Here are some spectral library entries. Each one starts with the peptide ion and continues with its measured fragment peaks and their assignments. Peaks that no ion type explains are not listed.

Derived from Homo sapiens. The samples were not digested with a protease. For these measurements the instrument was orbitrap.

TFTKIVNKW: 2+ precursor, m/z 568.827
<peaks>
    120.081	34 <imm(F)>
    159.092	22 <imm(W)>
    205.097	8 <y1>
    212.139	5 <TK-H2O internal>
    221.129	100 <a2>
    230.150	27 <TK internal>
    243.145	16 <NK internal>
    249.124	22 <b2>
    316.165	3 <y2-NH3>
    327.203	4 <IVN internal>
    333.192	10 <y2>
    343.234	8 <TKI internal>
    350.171	4 <b3>
    442.303	6 <TKIV internal>
    447.235	7 <y3>
    460.255	6 <b4-H2O>
    478.267	4 <b4>
    490.303	4 <FTKI internal>
    529.277	4 <y4-NH3>
    546.305	7 <y4>
    573.337	9 <b5-H2O>
    591.351	13 <b5>
    642.362	4 <y5-NH3>
    659.386	8 <y5>
    690.420	6 <b6>
    770.454	3 <y6-NH3>
    787.481	8 <y6>
    888.527	14 <y7>
</peaks>
Match confidence: near certain